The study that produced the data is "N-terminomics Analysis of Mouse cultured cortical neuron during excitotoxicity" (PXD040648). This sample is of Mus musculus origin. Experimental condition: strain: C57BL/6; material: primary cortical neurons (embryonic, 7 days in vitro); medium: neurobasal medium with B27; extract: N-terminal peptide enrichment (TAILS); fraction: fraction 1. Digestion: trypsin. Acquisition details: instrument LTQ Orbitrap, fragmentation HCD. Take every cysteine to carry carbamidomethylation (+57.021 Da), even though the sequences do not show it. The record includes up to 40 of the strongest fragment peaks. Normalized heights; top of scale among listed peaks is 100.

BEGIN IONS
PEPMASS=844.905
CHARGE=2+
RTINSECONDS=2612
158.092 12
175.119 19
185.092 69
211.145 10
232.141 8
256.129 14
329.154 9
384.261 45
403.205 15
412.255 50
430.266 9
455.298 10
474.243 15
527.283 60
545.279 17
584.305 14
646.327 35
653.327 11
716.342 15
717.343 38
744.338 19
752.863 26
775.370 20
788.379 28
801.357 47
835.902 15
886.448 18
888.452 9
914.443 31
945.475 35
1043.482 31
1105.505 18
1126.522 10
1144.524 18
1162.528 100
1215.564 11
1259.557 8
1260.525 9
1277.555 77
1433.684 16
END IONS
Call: no confident match
Observed mass: 1687.795 Da